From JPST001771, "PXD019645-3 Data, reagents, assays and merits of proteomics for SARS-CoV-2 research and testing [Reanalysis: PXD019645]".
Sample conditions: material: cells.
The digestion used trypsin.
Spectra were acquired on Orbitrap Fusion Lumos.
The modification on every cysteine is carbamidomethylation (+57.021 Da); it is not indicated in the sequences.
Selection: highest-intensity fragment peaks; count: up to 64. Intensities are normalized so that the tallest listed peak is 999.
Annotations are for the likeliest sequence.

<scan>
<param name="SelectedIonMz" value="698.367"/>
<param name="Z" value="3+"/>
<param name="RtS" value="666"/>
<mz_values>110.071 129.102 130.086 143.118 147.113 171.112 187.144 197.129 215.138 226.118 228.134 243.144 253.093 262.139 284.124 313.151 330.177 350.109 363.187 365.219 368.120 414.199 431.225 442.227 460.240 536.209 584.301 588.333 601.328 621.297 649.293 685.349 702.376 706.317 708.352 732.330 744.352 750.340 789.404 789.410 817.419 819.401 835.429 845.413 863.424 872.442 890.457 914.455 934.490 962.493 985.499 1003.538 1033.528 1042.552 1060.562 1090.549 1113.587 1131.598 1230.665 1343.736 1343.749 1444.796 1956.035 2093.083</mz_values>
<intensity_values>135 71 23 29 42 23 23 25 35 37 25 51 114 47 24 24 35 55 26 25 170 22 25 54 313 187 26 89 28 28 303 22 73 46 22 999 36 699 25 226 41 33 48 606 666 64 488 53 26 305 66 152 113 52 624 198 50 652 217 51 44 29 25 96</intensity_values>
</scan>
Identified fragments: y1 = 147.113; y2 = 262.139; y3 = 363.187; y4 = 460.240; y5 = 588.333; y6 = 702.376; y7 = 789.410; y8 = 890.457; y9 = 1003.538; y10 = 1060.562; y11 = 1131.598; y12 = 1230.665; y13 = 1343.749; y14 = 1444.796; y19 = 1956.035; b2 = 253.093; b3 = 368.120; b5 = 536.209; b6 = 649.293; b7 = 750.340; b8 = 863.424; b9 = 962.493; b10 = 1033.528; b11 = 1090.549; y1-H2O = 129.102; y1-NH3 = 130.086; y4-H2O = 442.227; y6-NH3 = 685.349; y8-H2O = 872.442; y10-H2O = 1042.552; y11-H2O = 1113.587; b3-H2O = 350.109; b7-H2O = 732.330; b8-H2O = 845.413; a6 = 621.297; a8 = 835.429; prec = 2093.083; int. VA-CO = 143.118; int. VA = 171.112; int. LT-CO = 187.144; int. LT-H2O = 197.129; int. LT = 215.138; int. VAG = 228.134; int. NK = 243.144; int. DPA = 284.124; int. SNK = 330.177; int. TSNK = 431.225; H immonium = 110.071
Peptide candidates: {"HDDPALTLVAGLTSNKPTDK": "secure"}
Calculated mass: 2092.0800 Da; Intensity explained: 94%; Backbone bonds with an ion: 18 of 19; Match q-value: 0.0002; Measured neutral mass: 2092.079 Da